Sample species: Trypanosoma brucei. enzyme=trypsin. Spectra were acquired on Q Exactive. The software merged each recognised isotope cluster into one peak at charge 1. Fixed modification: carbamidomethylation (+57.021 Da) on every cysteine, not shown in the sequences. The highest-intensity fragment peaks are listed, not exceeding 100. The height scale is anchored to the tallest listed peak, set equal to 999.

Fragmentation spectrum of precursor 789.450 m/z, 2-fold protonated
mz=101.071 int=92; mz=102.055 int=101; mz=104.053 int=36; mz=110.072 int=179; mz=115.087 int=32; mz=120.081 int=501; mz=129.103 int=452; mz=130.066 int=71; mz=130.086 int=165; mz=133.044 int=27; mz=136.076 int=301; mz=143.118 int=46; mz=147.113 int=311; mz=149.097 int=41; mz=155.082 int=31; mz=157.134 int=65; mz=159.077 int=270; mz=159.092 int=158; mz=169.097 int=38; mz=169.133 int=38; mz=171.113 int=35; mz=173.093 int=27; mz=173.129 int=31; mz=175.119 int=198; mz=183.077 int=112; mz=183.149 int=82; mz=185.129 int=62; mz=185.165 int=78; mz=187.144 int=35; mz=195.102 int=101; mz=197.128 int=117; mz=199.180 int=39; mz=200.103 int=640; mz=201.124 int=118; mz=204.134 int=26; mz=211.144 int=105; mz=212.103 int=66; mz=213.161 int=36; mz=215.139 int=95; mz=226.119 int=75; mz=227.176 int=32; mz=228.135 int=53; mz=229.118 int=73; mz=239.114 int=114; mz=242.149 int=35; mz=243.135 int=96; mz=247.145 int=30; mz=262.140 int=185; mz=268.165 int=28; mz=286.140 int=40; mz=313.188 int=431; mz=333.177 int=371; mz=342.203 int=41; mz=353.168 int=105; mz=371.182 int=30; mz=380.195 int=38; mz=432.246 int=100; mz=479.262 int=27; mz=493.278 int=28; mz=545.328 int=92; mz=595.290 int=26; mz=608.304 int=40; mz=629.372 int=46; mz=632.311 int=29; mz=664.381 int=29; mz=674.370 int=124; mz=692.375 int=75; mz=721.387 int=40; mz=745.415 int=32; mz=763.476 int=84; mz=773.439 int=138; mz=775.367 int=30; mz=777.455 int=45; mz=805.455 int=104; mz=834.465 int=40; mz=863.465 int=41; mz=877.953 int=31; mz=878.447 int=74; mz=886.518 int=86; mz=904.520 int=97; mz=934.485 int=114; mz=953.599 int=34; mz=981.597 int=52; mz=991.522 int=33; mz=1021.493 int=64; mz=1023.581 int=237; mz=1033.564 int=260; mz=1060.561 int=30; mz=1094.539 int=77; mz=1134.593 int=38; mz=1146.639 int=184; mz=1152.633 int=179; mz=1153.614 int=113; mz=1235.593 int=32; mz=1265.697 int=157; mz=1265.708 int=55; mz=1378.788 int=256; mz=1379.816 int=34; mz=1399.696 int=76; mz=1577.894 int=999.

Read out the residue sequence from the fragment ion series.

In neutral form, the 2+ precursor at m/z 789.450 has a mass of 1576.885 Da.

y-ion ladder, read starting at the C-terminus, from H2O plus a proton (19.018):
y1 147.113: +128.095 = K
y2 262.140: +115.027 = D
y3 333.177: +71.037 = A
y4 432.246: +99.069 = V
y5 545.328: +113.082 = L/I
y6 674.370: +129.042 = E
y7 773.439: +99.069 = V
y8 886.518: +113.079 = L/I
y9 1023.581: +137.063 = H
y10 1152.633: +129.052 = E
y11 1265.708: +113.075 = L/I
y12 1378.788: +113.080 = L/I
From: last y ion; to: whole peptide (MH+); difference: 199.10 = a gap, perhaps A + Q

b ladder, starting at 1.007 for a proton, read from the N-terminus:
b2 200.103: +199.096 = a gap, perhaps A + Q
b3 313.188: +113.085 = L/I
b 692.375: +379.187 = a gap, not read here
b 805.455: +113.080 = L/I
b 904.520: +99.065 = V
b 1033.564: +129.044 = E
b 1146.639: +113.075 = L/I

Combined: [199.096 Da]LLEHLVELVADK. These steps give only the mass of each gap. L stands for leucine or isoleucine, which have the same mass.

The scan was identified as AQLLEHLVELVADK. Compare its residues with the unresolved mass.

- AQ: calculated 199.096, observed 199.096
The whole peptide comes to 1576.882 Da, against 1576.885 measured.

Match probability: 0.99
Ions assigned:
ion	m/z
y1	147.11
y2	262.14
y3	333.18
y4	432.25
y5	545.33
y6	674.37
y7	773.44
y8	886.52
y9	1023.58
y10	1152.63
y11	1265.71
y12	1378.79
b2	200.10
b3	313.19
b6	692.38
b7	805.46
b8	904.52
b9	1033.56
b10	1146.64
y1-H2O	129.10
y1-NH3	130.09
y13-NH3^2+	745.42
b2-NH3	183.08
a6	664.38
parent	1577.89
internal VAD	286.14
internal LVE	342.20
internal LEH	380.20
internal EHLV	479.26
internal LLEH	493.28
Q immonium	101.07
E immonium	102.06
H immonium	110.07